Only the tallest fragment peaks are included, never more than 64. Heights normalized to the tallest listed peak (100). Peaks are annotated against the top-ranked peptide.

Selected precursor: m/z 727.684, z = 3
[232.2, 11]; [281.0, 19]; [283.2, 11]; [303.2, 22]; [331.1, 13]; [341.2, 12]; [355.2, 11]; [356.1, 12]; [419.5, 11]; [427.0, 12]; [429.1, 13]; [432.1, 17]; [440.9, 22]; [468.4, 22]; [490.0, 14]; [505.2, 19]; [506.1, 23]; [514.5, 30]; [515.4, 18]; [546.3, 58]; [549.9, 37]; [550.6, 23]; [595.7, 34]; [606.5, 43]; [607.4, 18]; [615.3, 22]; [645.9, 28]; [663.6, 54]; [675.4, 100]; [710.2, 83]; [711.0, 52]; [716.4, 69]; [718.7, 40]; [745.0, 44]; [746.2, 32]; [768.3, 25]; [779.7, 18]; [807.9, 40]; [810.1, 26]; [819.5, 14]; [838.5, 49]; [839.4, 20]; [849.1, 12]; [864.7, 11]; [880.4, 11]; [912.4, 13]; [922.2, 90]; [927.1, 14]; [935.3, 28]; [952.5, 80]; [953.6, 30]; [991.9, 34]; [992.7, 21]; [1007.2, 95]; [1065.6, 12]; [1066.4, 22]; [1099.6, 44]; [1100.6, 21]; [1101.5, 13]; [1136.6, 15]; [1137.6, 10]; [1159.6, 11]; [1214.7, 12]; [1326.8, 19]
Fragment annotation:
232.2 → y2
303.2 → y3
432.1 → y4
546.3 → y5
549.9 → b9-H2O++
606.5 → b10-H2O++
615.3 → b10++
663.6 → b11-H2O++
675.4 → y6
745.0 → b12-H2O++
838.5 → y7
839.4 → y7 13C
849.1 → y14++
880.4 → b7-H2O
935.3 → y15++
952.5 → y8
953.6 → y8 13C
991.9 → y16++
1065.6 → y9
1136.6 → y10
1137.6 → y10 13C
Best hit: QALD(cam)LYHFALNYENEAGR (prob. 40%); (cam)-QALDLYHFALNYENEAGR (prob. 30%)
Positional isomers that this scan does not fully resolve.
Neutral mass: 2180.030 Da

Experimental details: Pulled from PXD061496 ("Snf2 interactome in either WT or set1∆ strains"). Biological source: Saccharomyces cerevisiae. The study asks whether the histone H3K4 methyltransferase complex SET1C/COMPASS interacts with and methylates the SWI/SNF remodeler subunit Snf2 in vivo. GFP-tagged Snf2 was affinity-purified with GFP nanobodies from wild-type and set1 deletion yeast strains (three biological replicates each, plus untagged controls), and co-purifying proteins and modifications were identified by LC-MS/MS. The protease here was trypsin. Mass spectrometer: Orbitrap Fusion. Fragments were measured at unit resolution, so match them within 0.5 m/z.